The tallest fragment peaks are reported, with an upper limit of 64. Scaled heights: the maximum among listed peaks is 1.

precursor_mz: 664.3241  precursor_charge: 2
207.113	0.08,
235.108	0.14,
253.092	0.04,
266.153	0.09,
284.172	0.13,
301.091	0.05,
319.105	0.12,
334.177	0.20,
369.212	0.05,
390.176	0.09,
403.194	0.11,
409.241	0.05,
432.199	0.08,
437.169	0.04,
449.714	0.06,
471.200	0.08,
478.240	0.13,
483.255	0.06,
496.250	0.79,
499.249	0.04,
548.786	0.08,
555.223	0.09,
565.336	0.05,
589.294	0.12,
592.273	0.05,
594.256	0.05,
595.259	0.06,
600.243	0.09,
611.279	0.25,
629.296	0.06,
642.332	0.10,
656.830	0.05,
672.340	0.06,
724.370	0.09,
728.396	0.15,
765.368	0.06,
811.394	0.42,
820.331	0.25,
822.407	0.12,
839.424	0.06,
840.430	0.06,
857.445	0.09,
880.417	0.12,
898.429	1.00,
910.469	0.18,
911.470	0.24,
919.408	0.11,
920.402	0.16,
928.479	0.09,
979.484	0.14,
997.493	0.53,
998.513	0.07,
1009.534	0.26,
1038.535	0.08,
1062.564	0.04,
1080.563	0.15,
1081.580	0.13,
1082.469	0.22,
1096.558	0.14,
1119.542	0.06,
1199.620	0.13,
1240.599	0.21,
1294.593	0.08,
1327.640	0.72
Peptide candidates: no confident match
Observed mass: 1326.634 Da

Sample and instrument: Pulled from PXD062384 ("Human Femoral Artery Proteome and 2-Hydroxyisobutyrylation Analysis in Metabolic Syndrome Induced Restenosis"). Sample: Homo sapiens. Peptides were generated by digestion with trypsin. The experiment used timsTOF Pro as its mass spectrometer. Where isotope peaks gave a fragment's charge, it was converted to its singly charged m/z.